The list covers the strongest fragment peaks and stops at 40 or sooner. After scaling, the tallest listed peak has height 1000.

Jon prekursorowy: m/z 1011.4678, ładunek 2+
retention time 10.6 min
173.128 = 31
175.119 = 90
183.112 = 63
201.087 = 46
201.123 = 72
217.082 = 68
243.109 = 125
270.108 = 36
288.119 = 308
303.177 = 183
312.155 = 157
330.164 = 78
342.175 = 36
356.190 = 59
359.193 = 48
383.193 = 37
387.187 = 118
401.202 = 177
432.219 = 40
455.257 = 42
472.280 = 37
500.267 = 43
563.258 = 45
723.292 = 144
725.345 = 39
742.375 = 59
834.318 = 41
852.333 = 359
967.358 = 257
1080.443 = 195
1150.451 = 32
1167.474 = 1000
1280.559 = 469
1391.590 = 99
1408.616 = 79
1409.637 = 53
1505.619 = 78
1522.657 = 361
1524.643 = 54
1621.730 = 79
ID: ISEAVNQISLDEC[Carbamidomethyl]MEQR (near certain, 99%)
PTMs: carbamidomethylation on C13 | Theoretical neutral mass: 2020.9194 Da | Error: +0.8 ppm | Explained intensity: 95% | Cleavages seen: 15 of 16 | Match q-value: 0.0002
Interpreted peaks: [(173.128, "a2"), (175.119, "y1"), (183.112, "b2-18"), (201.087, "EA internal"), (201.123, "b2"), (217.082, "SE internal"), (243.109, "NQ internal"), (270.108, "SEA-18 internal"), (288.119, "SEA internal"), (303.177, "y2"), (312.155, "b3-18"), (330.164, "b3"), (342.175, "VNQ internal"), (356.190, "NQI internal"), (383.193, "b4-18"), (387.187, "SEAV internal"), (401.202, "b4"), (432.219, "y3"), (455.257, "VNQI internal"), (500.267, "b5"), (563.258, "y4"), (723.292, "y5"), (725.345, "b7-17"), (742.375, "b7"), (834.318, "y6-18"), (852.333, "y6"), (967.358, "y7"), (1080.443, "y8"), (1150.451, "y9-17"), (1167.474, "y9"), (1280.559, "y10"), (1391.590, "y11-17"), (1408.616, "y11"), (1522.657, "y12"), (1621.730, "y13")]

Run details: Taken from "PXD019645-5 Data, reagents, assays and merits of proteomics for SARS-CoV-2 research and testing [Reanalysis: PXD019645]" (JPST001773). Proteins were digested with trypsin. The mass spectrometer was Orbitrap Fusion Lumos.